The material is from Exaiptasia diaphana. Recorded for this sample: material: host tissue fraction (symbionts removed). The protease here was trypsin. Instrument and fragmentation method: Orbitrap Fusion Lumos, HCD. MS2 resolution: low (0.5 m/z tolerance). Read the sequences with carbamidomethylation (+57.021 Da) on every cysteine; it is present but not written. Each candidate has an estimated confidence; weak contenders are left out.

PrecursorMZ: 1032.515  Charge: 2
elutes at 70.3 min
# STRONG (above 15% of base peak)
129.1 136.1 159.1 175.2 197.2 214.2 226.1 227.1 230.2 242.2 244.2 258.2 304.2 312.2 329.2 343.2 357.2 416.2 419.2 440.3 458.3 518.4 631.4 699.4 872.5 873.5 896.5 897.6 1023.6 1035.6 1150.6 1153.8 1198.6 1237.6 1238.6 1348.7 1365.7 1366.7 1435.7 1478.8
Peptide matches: {"DQLTQLQSDYQLIVDER": "99%"}
Share of listed intensity explained: 69%
Bonds covered: 14 of 16
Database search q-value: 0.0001
Protein's organism: Exaiptasia diaphana
Measured neutral mass: 2063.015 Da
Labelled peaks: b2 at 244.2 | y2 at 304.2 | y10 at 1237.6 | y4 at 518.4 | y8 at 1035.6 | y1 at 175.2 | y10 M+1 at 1238.6 | y11 at 1365.7 | b3 at 357.2 | y7 at 872.5 | y11 M+1 at 1366.7 | y5 at 631.4 | b4-H2O at 440.3 | y3 at 419.2 | y12 at 1478.8 | Y immonium at 136.1 | b8-H2O at 896.5 | precursor-H2O++ at 1023.6 | y11-NH3 at 1348.7 | y9 at 1150.6 | b2-NH3 at 227.1 | b6 at 699.4 | b2-H2O at 226.1 | a3 at 329.2 | b4 at 458.3